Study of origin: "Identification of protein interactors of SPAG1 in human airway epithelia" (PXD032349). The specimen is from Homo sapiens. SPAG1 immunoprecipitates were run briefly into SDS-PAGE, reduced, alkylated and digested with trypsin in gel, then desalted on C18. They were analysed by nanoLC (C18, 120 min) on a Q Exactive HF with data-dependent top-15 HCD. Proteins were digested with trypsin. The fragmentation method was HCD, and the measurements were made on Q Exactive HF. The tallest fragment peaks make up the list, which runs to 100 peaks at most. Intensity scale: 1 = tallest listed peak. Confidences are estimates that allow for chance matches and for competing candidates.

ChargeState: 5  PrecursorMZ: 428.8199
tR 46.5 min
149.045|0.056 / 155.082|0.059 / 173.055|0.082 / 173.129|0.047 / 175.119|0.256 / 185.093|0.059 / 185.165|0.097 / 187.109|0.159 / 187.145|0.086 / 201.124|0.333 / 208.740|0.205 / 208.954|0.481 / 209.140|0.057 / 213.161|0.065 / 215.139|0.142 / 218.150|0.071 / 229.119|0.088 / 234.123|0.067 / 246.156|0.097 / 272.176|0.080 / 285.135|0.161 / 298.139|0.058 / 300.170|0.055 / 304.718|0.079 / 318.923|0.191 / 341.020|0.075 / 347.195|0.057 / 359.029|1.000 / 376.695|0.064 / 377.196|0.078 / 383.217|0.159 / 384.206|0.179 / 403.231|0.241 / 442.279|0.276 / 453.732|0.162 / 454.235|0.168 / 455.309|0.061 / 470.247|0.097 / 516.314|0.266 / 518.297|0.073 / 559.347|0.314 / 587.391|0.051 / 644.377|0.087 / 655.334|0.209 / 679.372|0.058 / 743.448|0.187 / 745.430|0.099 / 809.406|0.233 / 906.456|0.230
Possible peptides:
1. GDVFHVLDTLHPGPGQSHAR (prob. 90%)
Mods: none | Molecular formula: C94H142N30O28 | Calculated mass: 2139.0610 Da | Backbone bonds with an ion: 9 of 19 | Protein: Tight junction protein ZO-3 (TJP3, O95049) | Position in protein: 499-518 | Organism: Homo sapiens | Residues the ladder does not order: G1-D2, V3-H11, G15-Q16
Explained peaks:
y1	175.119
y8	809.406
y9	906.456
y6	655.334
internal-VFH	384.206
y9++ iso1	454.235
y9++	453.732
y3	383.217
y4	470.247
y2	246.156
b2	173.055
y7++	376.695